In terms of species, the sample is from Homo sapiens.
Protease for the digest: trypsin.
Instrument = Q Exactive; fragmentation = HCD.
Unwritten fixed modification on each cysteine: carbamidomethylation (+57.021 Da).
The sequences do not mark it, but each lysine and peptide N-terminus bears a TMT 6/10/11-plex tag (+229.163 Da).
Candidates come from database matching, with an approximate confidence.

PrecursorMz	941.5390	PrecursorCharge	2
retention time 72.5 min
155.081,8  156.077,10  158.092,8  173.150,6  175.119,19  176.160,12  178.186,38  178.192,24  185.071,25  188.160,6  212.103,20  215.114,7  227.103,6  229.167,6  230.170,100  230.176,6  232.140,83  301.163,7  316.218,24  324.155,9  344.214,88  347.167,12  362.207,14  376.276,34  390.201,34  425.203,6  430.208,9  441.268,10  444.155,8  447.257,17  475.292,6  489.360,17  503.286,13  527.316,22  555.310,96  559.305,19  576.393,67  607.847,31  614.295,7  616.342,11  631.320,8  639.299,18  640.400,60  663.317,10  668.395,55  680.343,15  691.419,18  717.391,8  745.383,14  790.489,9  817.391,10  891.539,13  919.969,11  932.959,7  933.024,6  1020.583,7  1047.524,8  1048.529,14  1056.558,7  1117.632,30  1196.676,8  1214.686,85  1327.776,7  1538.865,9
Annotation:
ion	m/z
y1 +K	376.276
y2 +L	489.360
y3 +S	576.393
y4 +D	691.419
y5 +V	790.489
y6 +T	891.539
y7 +E	1020.583
y8 +P	1117.632
y9 +P	1214.686
y9++	607.847
y10 +L	1327.776
y12 +PN	1538.865
b1 +N	344.214
b2 +P	441.268
b3 +N	555.310
b4 +L	668.395
y9-H2O	1196.676
a1	316.218
a3	527.316
a4	640.400
precursor-NH3++	933.024
internal PN	212.103
internal PE	227.103
internal PPE	324.155
internal PPET	425.203
internal PPETVD	639.299
tag ion	230.170
Possible sequences: {"NPNLPPETVDSLK": "99%"}
Modified residues: only the fixed ones
Molecular formula: C78[13C]8H142N18[15N]2O26
Theoretical neutral mass: 1881.0613 Da
From protein: Apolipoprotein D (APOD, P05090)
Protein positions: 152-164
Observed mass: 1881.063 Da
Order not shown by the fragments: none